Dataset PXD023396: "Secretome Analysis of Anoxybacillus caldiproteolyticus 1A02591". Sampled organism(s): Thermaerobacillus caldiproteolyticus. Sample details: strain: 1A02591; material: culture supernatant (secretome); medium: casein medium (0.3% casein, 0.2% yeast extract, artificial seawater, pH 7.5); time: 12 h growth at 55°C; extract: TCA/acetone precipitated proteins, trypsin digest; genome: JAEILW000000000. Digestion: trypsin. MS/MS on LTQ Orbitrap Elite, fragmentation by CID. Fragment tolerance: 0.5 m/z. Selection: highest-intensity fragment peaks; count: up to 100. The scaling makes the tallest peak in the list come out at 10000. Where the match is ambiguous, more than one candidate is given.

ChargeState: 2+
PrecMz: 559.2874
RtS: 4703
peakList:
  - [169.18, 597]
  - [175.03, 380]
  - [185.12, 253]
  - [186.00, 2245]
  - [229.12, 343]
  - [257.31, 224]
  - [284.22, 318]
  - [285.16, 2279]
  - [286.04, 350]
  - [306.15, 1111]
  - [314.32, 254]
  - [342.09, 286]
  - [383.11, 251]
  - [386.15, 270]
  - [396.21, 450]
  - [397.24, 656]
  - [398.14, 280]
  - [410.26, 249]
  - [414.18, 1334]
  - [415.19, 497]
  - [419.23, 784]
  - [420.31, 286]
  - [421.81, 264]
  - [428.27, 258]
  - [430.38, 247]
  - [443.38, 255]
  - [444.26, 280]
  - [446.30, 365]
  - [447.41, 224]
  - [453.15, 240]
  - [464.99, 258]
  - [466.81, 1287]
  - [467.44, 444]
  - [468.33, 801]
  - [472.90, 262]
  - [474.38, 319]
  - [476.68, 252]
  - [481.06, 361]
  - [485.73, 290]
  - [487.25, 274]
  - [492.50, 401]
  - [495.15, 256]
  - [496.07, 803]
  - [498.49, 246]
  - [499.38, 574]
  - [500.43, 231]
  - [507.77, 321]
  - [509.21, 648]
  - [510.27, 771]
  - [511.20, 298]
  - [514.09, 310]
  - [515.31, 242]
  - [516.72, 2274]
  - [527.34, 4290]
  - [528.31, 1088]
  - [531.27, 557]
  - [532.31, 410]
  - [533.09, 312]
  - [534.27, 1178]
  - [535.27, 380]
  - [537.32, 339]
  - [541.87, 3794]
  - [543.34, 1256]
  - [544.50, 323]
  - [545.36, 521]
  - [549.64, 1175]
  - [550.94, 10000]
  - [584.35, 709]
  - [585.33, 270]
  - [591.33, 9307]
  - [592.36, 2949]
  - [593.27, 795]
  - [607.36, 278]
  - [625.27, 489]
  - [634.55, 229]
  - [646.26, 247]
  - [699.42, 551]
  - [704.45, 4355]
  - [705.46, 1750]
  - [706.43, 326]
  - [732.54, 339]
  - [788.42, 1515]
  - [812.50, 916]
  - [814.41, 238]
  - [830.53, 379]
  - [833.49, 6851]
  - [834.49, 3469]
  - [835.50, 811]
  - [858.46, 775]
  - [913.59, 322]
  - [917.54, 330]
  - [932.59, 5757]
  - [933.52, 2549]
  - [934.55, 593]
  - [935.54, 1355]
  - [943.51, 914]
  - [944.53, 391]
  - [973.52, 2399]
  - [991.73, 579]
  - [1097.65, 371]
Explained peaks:
306.15 y2
419.23 y3
534.27 y4
591.33 y5
704.45 y6
833.49 y7
932.59 y8
466.81 y8++
186.00 b2
285.16 b3
414.18 b4
527.34 b5
584.35 b6
699.42 b7
812.50 b8
943.51 b9
169.18 b2-NH3
396.21 b4-H2O
397.24 b4-NH3
509.21 b5-H2O
510.27 b5-NH3
386.15 a4
415.19 b4 isotope
420.31 y3 isotope
511.20 b5-NH3 isotope
528.31 b5 isotope
535.27 y4 isotope
585.33 b6 isotope
592.36 y5 isotope
705.46 y6 isotope
834.49 y7 isotope
933.52 y8 isotope
944.53 b9 isotope
Proposed peptide: GQVELGDLMR, 99%
Modifications: none
Chemical formula: C46H80N14O16S
Calculated mass: 1116.5597 Da
Mass error: +0.5 ppm
Matched intensity: 57%
Source protein: Hut operon positive regulatory protein (hutP, A0A7W0C012)
Protein positions: 90-99
Residues whose order the peaks leave open: G1-Q2